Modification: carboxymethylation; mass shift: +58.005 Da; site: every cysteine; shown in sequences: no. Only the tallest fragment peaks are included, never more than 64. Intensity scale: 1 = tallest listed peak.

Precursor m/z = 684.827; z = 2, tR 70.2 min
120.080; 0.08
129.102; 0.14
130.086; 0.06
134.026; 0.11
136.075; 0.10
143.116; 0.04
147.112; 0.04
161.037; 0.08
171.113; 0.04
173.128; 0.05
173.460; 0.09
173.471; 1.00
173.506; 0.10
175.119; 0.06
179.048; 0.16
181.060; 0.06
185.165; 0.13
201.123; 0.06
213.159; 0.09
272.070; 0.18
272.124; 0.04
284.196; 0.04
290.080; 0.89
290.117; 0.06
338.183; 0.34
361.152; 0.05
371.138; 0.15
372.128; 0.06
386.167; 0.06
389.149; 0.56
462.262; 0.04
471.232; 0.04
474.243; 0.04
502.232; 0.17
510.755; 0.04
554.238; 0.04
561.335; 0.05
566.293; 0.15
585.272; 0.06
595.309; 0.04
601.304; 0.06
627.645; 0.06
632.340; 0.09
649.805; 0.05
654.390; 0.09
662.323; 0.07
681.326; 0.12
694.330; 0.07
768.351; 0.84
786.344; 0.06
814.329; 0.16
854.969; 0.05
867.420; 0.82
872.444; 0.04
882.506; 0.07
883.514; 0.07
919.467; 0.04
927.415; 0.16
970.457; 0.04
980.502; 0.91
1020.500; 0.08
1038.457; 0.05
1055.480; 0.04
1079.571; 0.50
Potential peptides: {"CQVLVSDIDYR": "near certain, 99%"}
Theoretical neutral mass: 1367.6391 Da | Cleavages seen: 8 of 10 | Measured neutral mass: 1367.639 Da
Ion assignments: 134.026 a1; 136.075 Y immonium; 175.119 y1; 185.165 int(VL-CO); 213.159 int(VL); 272.070 b2-H2O; 290.080 b2; 338.183 y2; 361.152 a3; 371.138 b3-H2O; 389.149 b3; 502.232 b4; 566.293 y4; 595.309 y10-H2O 2+; 601.304 b5; 681.326 y5; 768.351 y6; 867.420 y7; 980.502 y8; 1079.571 y9

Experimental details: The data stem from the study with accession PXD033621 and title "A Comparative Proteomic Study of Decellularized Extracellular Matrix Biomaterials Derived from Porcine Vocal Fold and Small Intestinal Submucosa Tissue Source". This sample is of Sus scrofa origin. Sample conditions: material: vocal fold; treatment: native (not decellularized). Digestion: trypsin. Instrument | Orbitrap Fusion.